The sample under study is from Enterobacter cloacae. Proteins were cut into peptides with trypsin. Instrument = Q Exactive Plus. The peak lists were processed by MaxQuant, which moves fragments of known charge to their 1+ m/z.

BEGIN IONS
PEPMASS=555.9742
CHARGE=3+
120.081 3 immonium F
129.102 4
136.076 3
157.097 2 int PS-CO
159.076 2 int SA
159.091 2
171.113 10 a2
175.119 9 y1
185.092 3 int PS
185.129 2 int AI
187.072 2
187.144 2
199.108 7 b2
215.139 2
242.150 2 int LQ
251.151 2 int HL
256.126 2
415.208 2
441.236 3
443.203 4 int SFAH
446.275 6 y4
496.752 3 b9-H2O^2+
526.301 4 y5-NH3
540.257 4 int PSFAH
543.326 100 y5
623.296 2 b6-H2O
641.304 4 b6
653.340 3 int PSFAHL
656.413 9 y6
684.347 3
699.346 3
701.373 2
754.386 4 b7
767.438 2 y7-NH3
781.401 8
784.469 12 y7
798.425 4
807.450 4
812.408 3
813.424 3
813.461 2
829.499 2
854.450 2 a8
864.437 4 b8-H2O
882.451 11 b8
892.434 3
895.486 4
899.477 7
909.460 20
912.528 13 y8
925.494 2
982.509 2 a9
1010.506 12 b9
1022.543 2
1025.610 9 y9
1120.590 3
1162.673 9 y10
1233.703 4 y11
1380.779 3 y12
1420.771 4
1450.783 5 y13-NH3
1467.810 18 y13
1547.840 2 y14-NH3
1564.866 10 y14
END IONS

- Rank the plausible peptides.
  1. TPSFAHLQQIPSAIR - 99%

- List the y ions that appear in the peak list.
  y1, y4, y5, y6, y7, y8, y9, y10, y11, y12, y13 and y14.

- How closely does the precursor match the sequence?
  The theoretical value, m/z 555.9739, yields a relative error of +0.6 ppm.

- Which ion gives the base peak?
  The identity of the m/z 543.326 peak is y5: the last 5 residues (PSAIR), charge 1+.

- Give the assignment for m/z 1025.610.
  Peak at m/z 1025.610, assigned y9: the last 9 residues (LQQIPSAIR), charge 1+.